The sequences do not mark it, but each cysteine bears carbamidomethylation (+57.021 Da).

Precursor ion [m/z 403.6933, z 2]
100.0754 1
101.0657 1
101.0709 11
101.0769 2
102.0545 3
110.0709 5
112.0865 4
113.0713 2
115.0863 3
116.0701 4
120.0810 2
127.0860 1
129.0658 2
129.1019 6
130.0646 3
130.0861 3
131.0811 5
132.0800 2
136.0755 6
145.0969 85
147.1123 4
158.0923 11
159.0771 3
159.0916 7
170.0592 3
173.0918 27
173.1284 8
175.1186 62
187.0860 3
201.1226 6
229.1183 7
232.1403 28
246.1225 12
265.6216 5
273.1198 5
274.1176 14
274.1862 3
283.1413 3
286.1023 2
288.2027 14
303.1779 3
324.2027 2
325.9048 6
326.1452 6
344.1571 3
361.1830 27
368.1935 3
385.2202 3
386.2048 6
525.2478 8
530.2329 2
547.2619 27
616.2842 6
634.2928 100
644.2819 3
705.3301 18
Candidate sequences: {"TASWEGR": "99%"}
Mods: none; Monoisotopic mass: 805.3719 Da; Intensity explained: 75%; Cleavages seen: 6 of 6; Order not shown by the fragments: none
Ions assigned: 102.0545: imm. E | 112.0865: imm. R-NH3 | 131.0811: internal AS-CO | 145.0969: a2 | 158.0923: y1-NH3 | 159.0771: internal AS | 159.0916: imm. W | 173.0918: b2 | 175.1186: y1 | 232.1403: y2 | 246.1225: internal SW-CO | 265.6216: y4-NH3^2 | 274.1176: internal SW | 344.1571: y3-NH3 | 361.1830: y3 | 530.2329: y4-NH3 | 547.2619: y4 | 616.2842: y5-H2O | 634.2928: y5 | 705.3301: y6

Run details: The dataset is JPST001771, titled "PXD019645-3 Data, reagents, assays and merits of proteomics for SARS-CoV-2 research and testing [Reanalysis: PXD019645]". The sample: material: cells. Proteolytic enzyme: trypsin. Spectra were acquired on Orbitrap Fusion Lumos.